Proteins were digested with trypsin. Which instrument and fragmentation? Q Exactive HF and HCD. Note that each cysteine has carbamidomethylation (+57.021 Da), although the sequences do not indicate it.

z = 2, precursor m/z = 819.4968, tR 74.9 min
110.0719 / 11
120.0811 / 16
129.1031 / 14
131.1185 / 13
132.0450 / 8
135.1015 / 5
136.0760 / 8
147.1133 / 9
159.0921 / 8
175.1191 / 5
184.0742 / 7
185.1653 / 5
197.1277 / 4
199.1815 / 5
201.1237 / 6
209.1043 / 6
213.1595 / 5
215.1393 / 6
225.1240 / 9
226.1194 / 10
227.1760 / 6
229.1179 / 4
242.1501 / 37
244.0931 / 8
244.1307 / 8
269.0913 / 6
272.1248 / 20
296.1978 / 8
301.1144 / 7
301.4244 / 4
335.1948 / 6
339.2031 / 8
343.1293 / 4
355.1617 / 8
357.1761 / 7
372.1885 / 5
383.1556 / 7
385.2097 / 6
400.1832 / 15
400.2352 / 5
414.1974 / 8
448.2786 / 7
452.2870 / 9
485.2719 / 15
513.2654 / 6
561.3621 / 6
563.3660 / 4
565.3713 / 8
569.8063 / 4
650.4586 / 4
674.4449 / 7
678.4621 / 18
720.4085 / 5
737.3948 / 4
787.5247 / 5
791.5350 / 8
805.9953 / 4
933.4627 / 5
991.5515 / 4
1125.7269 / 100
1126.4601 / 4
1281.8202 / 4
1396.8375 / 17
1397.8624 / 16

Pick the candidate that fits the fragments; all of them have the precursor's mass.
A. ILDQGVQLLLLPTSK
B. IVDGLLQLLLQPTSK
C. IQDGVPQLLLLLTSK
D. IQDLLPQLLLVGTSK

C, sequence IQDGVPQLLLLLTSK. The b and y ions that match come to 3 for A, 4 for B, 14 for C and 6 for D.

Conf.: 99%
Fragment ions: 147.1133 = y1 | 335.1948 = y3 | 448.2786 = y4 | 561.3621 = y5 | 674.4449 = y6 | 787.5247 = y7 | 1125.7269 = y10 | 563.3660 = y10(2+) | 1281.8202 = y12 | 1396.8375 = y13 | 242.1501 = b2 | 357.1761 = b3 | 414.1974 = b4 | 513.2654 = b5 | 129.1031 = y1-H2O | 225.1240 = b2-NH3 | 485.2719 = a5 | 272.1248 = int DGV | 301.1144 = int QDG | 339.2031 = int PQL | 400.1832 = int QDGV | 452.2870 = int PQLL | 565.3713 = int PQLLL